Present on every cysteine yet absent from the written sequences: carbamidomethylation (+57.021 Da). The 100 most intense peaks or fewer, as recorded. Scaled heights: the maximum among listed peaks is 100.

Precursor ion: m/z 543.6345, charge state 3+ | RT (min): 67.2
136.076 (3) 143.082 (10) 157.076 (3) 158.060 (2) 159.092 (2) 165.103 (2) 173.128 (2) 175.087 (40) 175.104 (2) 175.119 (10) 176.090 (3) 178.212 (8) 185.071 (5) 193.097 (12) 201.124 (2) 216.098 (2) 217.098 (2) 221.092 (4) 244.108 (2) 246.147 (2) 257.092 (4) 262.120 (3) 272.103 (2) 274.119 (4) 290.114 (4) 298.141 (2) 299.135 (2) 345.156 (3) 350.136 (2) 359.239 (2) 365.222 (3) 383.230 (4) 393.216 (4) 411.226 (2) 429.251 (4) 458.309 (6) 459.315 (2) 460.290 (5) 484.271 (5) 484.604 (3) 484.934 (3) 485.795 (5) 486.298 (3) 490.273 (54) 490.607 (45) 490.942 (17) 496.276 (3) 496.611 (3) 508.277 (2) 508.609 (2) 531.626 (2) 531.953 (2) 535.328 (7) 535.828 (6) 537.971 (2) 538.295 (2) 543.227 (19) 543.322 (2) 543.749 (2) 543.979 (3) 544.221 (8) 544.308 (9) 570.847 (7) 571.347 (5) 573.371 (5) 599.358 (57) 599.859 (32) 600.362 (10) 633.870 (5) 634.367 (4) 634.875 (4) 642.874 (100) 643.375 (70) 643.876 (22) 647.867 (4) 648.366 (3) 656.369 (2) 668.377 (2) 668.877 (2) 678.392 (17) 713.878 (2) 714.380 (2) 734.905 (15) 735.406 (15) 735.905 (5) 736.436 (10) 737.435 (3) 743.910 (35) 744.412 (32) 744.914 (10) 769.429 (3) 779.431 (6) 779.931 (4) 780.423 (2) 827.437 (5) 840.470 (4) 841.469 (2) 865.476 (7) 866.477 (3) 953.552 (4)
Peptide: AAW(+15.99)SGAVLAGRDAVLR
ID confidence: high, 90%
Runners-up: none close
PTMs: oxidation on W3 | Molecular formula: C71H117N23O21 | Monoisotopic mass: 1627.8794 Da | Bond coverage: 11 of 15 | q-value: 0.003 | Residues the ladder does not order: A9-G10, R11-D12, A13-L15
Peaks accounted for: 175.119 -> y1 | 458.309 -> y4 | 365.222 -> y6^2+ | 429.251 -> y8^2+ | 485.795 -> y9^2+ | 535.328 -> y10^2+ | 570.847 -> y11^2+ | 599.358 -> y12^2+ | 642.874 -> y13^2+ | 743.910 -> y14^2+ | 496.276 -> y14^3+ | 779.431 -> y15^2+ | 143.082 -> b2 | 345.156 -> b3 | 769.429 -> y7-17 | 840.470 -> y8-17 | 953.552 -> y9-17 | 633.870 -> y13-18^2+ | 734.905 -> y14-18^2+ | 216.098 -> SGA internal | 262.120 -> W(+15.99)S-28 internal | 272.103 -> W(+15.99)S-18 internal | 274.119 -> AW(+15.99) internal | 290.114 -> W(+15.99)S internal | 159.092 -> Imm-W | 459.315 -> y4 isotope | 486.298 -> y9^2+ isotope | 496.611 -> y14^3+ isotope | 535.828 -> y10^2+ isotope | 571.347 -> y11^2+ isotope | 599.859 -> y12^2+ isotope | 600.362 -> y12^2+ 2nd isotope | 634.367 -> y13-18^2+ isotope | 634.875 -> y13-18^2+ 2nd isotope | 643.375 -> y13^2+ isotope | 643.876 -> y13^2+ 2nd isotope | 735.406 -> y14-18^2+ isotope | 735.905 -> y14-18^2+ 2nd isotope | 744.412 -> y14^2+ isotope | 744.914 -> y14^2+ 2nd isotope | 779.931 -> y15^2+ isotope | 841.469 -> y8-17 isotope

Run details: The sample was sourced from Macaca mulatta. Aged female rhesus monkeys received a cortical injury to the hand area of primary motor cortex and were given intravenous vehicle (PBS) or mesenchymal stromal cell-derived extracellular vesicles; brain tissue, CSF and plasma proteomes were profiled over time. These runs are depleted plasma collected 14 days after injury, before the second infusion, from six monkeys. The digest was prepared with trypsin. Tandem mass spectra were obtained on Orbitrap Fusion Lumos by means of HCD fragmentation.